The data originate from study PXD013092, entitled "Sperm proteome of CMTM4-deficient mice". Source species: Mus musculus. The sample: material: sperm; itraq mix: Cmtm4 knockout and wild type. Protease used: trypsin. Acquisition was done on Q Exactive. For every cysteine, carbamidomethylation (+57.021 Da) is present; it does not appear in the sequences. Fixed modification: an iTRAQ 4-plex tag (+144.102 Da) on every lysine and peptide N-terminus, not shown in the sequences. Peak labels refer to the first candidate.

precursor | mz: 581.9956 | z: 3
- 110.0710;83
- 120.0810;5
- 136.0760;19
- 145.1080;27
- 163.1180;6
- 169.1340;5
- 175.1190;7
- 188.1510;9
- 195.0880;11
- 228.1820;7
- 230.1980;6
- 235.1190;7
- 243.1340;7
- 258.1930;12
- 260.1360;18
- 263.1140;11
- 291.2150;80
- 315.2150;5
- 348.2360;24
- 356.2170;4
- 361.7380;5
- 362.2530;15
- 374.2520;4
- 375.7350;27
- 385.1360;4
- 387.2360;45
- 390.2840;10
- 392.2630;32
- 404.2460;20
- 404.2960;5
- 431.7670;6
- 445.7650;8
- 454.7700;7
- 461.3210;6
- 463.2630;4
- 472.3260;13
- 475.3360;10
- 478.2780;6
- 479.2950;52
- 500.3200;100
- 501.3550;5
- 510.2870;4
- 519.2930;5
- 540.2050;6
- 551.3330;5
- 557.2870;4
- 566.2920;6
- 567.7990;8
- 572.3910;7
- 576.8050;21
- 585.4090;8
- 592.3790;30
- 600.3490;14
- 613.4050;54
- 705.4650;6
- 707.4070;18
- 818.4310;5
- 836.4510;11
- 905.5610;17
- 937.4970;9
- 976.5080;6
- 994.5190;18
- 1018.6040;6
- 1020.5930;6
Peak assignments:
- imm. H, 110.07
- whole tag, 145.11
- internal HG, 195.09
- a1, 230.20
- internal EI, 243.13
- b1, 258.19
- y1, 291.22
- internal EII, 356.22
- y2-H2O, 374.25
- b5^2+, 375.74
- b2, 387.24
- y2, 392.26
- b6^2+, 404.25
- b7-H2O^2+, 445.77
- b7^2+, 454.77
- a3, 472.33
- y3, 479.30
- b3, 500.32
- b8-H2O^2+, 510.29
- b8^2+, 519.29
- y9-H2O^2+, 557.29
- y9^2+, 566.29
- b9-H2O^2+, 567.80
- b9^2+, 576.81
- a4, 585.41
- y4, 592.38
- b4, 613.41
- y5, 707.41
- y6-H2O, 818.43
- y6, 836.45
- y7, 937.50
- y8-H2O, 976.51
- y8, 994.52
Proposed sequence: LEIIHGTEDLSTK - secure, 99%
Modifications: only the fixed ones
Mass error: -0.5 ppm
Intensity explained: 74%
Cleavages seen: 12 of 12